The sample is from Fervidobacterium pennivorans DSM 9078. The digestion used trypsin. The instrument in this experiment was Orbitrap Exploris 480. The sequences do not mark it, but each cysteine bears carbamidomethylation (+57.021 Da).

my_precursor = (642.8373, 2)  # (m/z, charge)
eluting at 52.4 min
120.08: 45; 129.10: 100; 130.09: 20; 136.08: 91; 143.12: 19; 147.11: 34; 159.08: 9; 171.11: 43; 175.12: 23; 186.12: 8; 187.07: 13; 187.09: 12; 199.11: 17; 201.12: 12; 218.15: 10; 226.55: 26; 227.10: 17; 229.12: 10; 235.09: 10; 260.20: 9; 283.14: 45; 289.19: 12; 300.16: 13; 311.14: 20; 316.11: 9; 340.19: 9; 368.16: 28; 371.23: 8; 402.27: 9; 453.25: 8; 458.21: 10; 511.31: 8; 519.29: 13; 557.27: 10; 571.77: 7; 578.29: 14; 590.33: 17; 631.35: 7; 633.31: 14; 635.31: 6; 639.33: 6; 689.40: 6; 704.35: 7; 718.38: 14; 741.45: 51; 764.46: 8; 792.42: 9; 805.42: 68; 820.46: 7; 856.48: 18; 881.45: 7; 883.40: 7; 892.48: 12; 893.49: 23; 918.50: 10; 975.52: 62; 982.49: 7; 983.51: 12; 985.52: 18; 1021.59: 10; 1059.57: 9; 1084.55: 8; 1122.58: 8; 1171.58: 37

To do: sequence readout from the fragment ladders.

Given a precursor m/z of 642.8373 and a charge of 2+, the neutral mass equals 1283.660 Da.

y fragments, read from the C-terminus, starting with one water and one proton (19.018):
y1 147.11: +128.09 = K
y2 218.15: +71.04 = A
y3 289.19: +71.04 = A
y4 402.27: +113.08 = L/I
y? 741.45: +339.18 = residues left unassigned
y? 856.48: +115.03 = D
y? 985.52: +129.04 = E
y? 1171.58: +186.06 = a gap consistent with W, or A + D, or E + G
MH+ - last y ion: 113.09 = L/I

b series read N-terminus first; origin at a proton (1.007):
b2 171.11: +170.10 = a gap consistent with A + V, or G + L/I
b3 300.16: +129.05 = E
b? 883.40: +583.24 = residues left unassigned

Between the cleavages of b 171.11 and y 1171.58, by the precursor mass: 57.02 = G

Putting the steps together: LGEED<339.18>LAAK. This is not a full sequence. Leu and Ile weigh the same, so both are written L.

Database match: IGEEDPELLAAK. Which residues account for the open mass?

- PEL: calculated 339.179, observed 339.18
Whole peptide: calculated 1283.661 Da, measured 1283.660.

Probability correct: 0.99
Matched peaks: 129.10 -> y1-H2O | 741.45 -> y7 | 171.11 -> b2 | 1171.58 -> y11 | 147.11 -> y1 | 130.09 -> y1-NH3 | 143.12 -> a2 | 985.52 -> y9 | 856.48 -> y8 | 300.16 -> b3 | 289.19 -> y3 | 201.12 -> y2-NH3 | 218.15 -> y2 | 402.27 -> y4 | 340.19 -> int(PEL) | 316.11 -> int(GEE) | 371.23 -> y7^2 | 883.40 -> b8
Probable second peptide in the scan: YFGISQAGSTVR, 2+, precursor 643.33. Ions: 175.12 -> y1 | 311.14 -> b2 | 368.16 -> b3 | 519.29 -> y5 | 590.33 -> y6 | 718.38 -> y7 | 805.42 -> y8 | 918.50 -> y9 | 975.52 -> y10 | 1122.58 -> y11